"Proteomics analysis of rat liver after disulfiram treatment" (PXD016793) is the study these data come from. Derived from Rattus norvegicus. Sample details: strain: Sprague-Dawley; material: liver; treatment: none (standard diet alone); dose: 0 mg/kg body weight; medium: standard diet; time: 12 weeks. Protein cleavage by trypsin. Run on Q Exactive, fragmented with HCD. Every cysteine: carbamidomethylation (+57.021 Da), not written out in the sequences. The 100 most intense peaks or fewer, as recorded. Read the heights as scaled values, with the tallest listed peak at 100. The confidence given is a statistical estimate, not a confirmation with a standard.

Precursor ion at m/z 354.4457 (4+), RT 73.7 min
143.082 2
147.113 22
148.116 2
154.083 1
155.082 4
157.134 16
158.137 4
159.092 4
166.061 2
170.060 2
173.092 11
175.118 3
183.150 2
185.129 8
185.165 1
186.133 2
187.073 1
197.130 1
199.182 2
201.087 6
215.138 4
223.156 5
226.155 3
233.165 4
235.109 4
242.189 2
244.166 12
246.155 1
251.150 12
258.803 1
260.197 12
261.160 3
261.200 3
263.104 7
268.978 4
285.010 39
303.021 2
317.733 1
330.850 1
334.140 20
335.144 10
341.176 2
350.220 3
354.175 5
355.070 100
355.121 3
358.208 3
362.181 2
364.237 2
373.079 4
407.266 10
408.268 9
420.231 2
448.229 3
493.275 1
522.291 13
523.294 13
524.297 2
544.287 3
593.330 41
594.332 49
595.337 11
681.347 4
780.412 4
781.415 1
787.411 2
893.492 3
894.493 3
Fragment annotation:
147.113: y1
244.166: y2
159.092: imm(W)
681.347: y5
780.412: y6
893.492: y7
226.155: y2-H2O
544.287: y4
894.493: y7 isotope
358.208: y3
143.082: b2
148.116: y1 isotope
341.176: y5++
781.415: y6 isotope
Suggested sequence: AAELHLVHWNPK
Reliability: confident
Modifications: none
Calculated monoisotopic mass: 1413.7517 Da
Share of listed intensity explained: 13%
Bond coverage: 8 of 11
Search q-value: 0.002
Source protein: Carbonic anhydrase 3 (Ca3, P14141)
Precursor neutral mass: 1413.754 Da
Cleavage: one end was not made by the enzyme
Order not fixed by the main ion series: E3-H5